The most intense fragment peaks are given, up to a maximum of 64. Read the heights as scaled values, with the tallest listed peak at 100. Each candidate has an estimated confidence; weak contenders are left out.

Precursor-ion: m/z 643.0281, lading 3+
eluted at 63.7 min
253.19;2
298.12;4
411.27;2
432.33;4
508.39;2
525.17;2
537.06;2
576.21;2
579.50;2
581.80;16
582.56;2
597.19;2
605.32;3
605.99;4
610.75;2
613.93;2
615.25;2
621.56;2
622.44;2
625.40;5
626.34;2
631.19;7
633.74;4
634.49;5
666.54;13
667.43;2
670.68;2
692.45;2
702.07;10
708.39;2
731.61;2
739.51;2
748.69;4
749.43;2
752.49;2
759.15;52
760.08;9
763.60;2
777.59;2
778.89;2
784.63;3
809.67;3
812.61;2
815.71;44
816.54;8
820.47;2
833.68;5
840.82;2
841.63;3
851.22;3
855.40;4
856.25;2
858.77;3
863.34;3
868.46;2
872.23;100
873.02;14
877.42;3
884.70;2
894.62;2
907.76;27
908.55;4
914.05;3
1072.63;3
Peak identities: b(3) = 298.12, b(4) = 411.27, y(4) = 432.33, y(10)++ or y(16)+++ = 581.80, y(11)++ = 631.19, y(12)++ = 666.54, y(13)++ = 702.07, y(14)++ = 759.15, y(15)++ = 815.71, b(16)++ = 855.40, y(16)++ = 872.23, y(17)++ = 907.76
Call: IALLNAAVEIEKTEVDAK (confidence 99%)
Explained intensity: 66% | Backbone bonds with an ion: 9 of 17 | Measured neutral mass: 1926.062 Da

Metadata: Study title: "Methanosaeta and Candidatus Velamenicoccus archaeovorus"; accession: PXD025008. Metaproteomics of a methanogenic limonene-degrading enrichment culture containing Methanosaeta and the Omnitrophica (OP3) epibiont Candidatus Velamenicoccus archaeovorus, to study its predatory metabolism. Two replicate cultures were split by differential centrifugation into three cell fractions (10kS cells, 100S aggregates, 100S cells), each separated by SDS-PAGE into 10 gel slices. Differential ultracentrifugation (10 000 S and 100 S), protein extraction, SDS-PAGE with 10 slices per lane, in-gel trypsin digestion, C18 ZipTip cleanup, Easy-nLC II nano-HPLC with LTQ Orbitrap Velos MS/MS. The sample: run type: fraction series; organism: Methanosaeta and Candidatus Velamenicoccus archaeovorus (enrichment culture); material: cells; medium: methanogenic medium with limonene as carbon source; fraction: gel slice 10. Cleavage enzyme: trypsin. Acquisition: CID on LTQ Orbitrap Velos. Fragment masses are of low resolution, good to about 0.5 m/z.